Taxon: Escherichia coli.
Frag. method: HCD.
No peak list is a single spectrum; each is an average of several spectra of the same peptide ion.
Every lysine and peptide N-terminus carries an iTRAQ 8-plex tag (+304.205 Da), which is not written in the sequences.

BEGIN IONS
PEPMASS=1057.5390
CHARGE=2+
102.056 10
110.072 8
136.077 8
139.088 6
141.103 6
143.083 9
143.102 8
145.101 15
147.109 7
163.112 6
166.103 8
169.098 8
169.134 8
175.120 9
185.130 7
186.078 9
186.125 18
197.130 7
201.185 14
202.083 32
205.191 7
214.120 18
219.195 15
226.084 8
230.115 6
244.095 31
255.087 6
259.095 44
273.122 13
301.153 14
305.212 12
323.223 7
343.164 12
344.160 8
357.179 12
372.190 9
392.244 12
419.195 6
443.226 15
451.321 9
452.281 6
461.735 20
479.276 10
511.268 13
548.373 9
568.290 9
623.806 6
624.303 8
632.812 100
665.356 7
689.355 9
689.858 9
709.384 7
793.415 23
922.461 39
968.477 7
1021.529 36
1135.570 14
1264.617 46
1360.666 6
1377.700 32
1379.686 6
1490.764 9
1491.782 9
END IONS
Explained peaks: 624.303 -> y6, 392.244 -> b1 +S, 479.276 -> b2 +S, 665.356 -> b3 +W, 793.415 -> b4 +Q, 922.461 -> b5 +E, 1021.529 -> b6 +V, 1135.570 -> b7 +N, 1264.617 -> b8 +E, 1377.700 -> b9 +L, 1490.764 -> b10 +I, 1360.666 -> b9-NH3, 230.115 -> int. AAS, 273.122 -> int. ASN, 301.153 -> int. SNV, 343.164 -> int. EVN, 344.160 -> int. AASN, 357.179 -> int. QEV, 372.190 -> int. ASNV, 102.056 -> Imm-E, 136.077 -> Imm-Y, 305.212 -> cleaved tag, 1491.782 -> b10 M+1
Best match: SSWQEVNELIAASNVY
Est. probability: 99%
Could also be: none in contention
Elemental formula: C87[13C]7H144N23[15N]O31
Explained intensity: 39%
Bonds covered: 10 of 15
From protein: Respiratory nitrate reductase 1 alpha chain (narG, P09152)
Order not fixed by the main ion series: A11-Y16